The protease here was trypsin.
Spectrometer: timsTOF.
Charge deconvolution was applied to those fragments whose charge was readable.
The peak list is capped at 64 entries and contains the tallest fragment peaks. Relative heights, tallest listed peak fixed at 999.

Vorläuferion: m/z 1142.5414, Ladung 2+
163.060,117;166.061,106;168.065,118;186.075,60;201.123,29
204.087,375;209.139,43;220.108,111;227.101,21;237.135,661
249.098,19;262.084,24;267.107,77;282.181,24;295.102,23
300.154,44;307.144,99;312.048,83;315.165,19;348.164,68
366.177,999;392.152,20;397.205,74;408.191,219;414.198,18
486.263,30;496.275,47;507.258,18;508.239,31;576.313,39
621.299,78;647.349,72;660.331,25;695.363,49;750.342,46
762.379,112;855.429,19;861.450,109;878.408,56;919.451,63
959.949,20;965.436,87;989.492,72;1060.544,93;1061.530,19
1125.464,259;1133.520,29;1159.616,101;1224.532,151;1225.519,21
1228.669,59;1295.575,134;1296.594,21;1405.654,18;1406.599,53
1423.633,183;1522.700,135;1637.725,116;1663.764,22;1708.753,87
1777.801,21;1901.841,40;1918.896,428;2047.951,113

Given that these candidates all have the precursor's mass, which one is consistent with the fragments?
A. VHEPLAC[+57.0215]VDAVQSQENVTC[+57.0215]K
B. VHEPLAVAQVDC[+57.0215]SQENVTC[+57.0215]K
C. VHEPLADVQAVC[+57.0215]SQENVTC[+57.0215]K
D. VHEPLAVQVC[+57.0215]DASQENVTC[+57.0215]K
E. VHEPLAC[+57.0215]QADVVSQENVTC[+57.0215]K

VHEPLADVQAVC[+57.0215]SQENVTC[+57.0215]K, option C.

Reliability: 99%
Annotation: VT internal at 201.123, a2 at 209.139, EP internal at 227.101, b2 at 237.135, HE-H2O internal at 249.098, TC[+57.0215] internal at 262.084, HE internal at 267.107, PLA internal at 282.181, LAD internal at 300.154, y2 at 307.144, NVT internal at 315.165, b3-H2O at 348.164, b3 at 366.177, PLAD internal at 397.205, y3 at 408.191, ADVQ internal at 414.198, PLADV internal at 496.275, y4 at 507.258, b5 at 576.313, y5 at 621.299, b6 at 647.349, b12²⁺ at 660.331, y6 at 750.342, b7 at 762.379, b8 at 861.450, y7 at 878.408, y17²⁺ at 959.949, y8 at 965.436, b9 at 989.492, b10 at 1060.544, y9 at 1125.464, p-H2O²⁺ at 1133.520, b11 at 1159.616, y10 at 1224.532, y11 at 1295.575, y12-NH3 at 1406.599, y12 at 1423.633, y13 at 1522.700, y14 at 1637.725, b15 at 1663.764, y15 at 1708.753, b16 at 1777.801, y17 at 1918.896, y18 at 2047.951